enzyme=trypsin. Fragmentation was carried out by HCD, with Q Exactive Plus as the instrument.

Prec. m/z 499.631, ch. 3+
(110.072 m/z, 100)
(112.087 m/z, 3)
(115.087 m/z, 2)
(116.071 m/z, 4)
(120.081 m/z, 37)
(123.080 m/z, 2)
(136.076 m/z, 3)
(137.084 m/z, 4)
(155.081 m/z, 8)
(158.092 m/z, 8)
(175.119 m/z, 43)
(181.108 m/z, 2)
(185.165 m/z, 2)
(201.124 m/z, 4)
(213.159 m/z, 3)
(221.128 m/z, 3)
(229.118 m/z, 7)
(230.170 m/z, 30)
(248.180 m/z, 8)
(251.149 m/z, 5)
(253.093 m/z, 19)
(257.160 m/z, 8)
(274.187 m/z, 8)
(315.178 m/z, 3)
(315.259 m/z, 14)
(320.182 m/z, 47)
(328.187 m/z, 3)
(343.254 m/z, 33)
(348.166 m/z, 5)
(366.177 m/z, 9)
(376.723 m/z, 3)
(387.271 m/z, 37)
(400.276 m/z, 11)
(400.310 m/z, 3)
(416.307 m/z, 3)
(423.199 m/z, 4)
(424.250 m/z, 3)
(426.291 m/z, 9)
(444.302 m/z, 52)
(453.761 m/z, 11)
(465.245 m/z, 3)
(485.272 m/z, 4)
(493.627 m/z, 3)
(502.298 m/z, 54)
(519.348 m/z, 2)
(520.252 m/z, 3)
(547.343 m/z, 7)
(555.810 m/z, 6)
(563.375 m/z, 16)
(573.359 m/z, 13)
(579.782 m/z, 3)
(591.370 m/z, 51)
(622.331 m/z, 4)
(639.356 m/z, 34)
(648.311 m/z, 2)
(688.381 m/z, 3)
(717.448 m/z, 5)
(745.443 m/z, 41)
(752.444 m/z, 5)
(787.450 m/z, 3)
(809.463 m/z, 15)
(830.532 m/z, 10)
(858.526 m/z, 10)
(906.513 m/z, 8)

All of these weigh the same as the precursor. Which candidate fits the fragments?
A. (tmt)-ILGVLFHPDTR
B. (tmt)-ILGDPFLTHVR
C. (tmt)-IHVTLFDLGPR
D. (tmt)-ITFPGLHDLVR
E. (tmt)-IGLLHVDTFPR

Select D ((tmt)-ITFPGLHDLVR).

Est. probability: 0.99
Fragment annotation: imm. H 110.072 | imm. R-NH3 112.087 | imm. F 120.081 | int(PG) 155.081 | y1-NH3 158.092 | y1 175.119 | int(LV-CO) 185.165 | int(DL-CO) 201.124 | int(LV) 213.159 | int(DL) 229.118 | whole tag 230.170 | int(LH) 251.149 | int(HD) 253.093 | y2-NH3 257.160 | y2 274.187 | a1 315.259 | y5 2+ 320.182 | int(DLV) 328.187 | b1 343.254 | int(LHD) 366.177 | y6 2+ 376.723 | y3 387.271 | a2 416.307 | int(GLHD) 423.199 | b2-H2O 426.291 | b2 444.302 | y8 2+ 453.761 | int(HDLV) 465.245 | y4-NH3 485.272 | p-H2O 3+ 493.627 | y4 502.298 | int(PGLHD) 520.252 | b8 2+ 555.810 | a3 563.375 | b3-H2O 573.359 | b3 591.370 | y5-NH3 622.331 | y5 639.356 | a5 717.448 | b5 745.443 | y6 752.444 | y7 809.463 | a6 830.532 | b6 858.526 | y8 906.513